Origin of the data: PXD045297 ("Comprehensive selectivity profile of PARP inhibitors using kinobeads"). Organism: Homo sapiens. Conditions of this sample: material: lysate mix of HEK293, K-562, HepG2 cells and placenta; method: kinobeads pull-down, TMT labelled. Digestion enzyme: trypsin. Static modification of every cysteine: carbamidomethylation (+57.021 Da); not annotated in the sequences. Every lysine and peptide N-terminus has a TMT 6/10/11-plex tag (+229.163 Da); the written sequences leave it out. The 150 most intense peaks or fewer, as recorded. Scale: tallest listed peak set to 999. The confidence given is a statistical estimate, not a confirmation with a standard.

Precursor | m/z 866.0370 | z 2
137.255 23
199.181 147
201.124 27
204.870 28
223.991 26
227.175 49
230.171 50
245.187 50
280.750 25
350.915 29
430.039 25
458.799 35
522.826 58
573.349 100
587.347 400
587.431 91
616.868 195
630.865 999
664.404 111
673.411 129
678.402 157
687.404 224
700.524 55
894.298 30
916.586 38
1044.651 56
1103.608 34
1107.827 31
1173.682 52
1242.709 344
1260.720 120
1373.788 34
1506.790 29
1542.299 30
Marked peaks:
| m/z | ion |
|---|---|
| 245.187 | y2 +LL |
| 587.431 | b1 +K |
| 700.524 | b2 +L |
| 916.586 | b4 +SE |
| 1044.651 | b5 +Q |
| 522.826 | b5++ |
| 1173.682 | b6 +E |
| 587.347 | b6++ |
| 1260.720 | b7 +S |
| 630.865 | b7++ |
| 1373.788 | b8 +L |
| 687.404 | b8++ |
| 227.175 | y2-H2O |
| 1242.709 | b7-H2O |
| 678.402 | b8-H2O++ |
| 201.124 | int LS |
| 230.171 | tag ion |
Call: KLSEQESLLLL (almost certain)
Modifications: only the fixed ones; Share of listed intensity explained: 73%; Bond coverage: 8 of 10; Protein's organism: Homo sapiens; Neutral mass: 1730.059 Da; Termini: one end was not made by the enzyme